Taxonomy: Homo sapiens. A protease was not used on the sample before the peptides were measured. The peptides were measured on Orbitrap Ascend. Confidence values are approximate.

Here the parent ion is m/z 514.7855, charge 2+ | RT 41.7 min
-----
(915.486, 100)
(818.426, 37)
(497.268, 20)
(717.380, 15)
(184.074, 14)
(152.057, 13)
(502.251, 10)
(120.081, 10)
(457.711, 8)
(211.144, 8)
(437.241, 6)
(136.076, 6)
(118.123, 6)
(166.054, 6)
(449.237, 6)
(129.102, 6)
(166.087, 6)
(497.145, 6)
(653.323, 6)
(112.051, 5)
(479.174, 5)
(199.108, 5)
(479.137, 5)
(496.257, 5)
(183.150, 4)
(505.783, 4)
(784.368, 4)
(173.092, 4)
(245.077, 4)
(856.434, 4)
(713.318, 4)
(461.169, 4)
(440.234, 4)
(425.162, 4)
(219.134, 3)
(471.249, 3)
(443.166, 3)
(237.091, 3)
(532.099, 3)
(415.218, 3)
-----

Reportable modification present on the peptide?
No reportable modification.

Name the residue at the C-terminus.
Residue: leucine or isoleucine (L/I).

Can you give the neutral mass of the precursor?
1027.556 Da, i.e. (m/z − 1.00728) × 2.

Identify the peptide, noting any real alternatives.
LPTSKPEGSL (99%)

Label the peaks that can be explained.
| m/z | ion |
|---|---|
| 183.150 | a2 |
| 199.108 | internal-PT |
| 211.144 | b2 |
| 219.134 | y2 |
| 440.234 | b9-H2O^2+ |
| 449.237 | b9^2+ |
| 502.251 | y5 |
| 505.783 | parent-H2O^2+ |
| 717.380 | y7 |
| 818.426 | y8 |
| 915.486 | y9 |

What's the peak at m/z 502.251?
Peak m/z 502.251 -> y5: the last 5 residues (PEGSL), charge 1+.

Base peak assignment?
Peak at m/z 915.486, assigned y9: the last 9 residues (PTSKPEGSL), charge 1+.

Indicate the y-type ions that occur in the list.
y2, y5, y7, y8 and y9.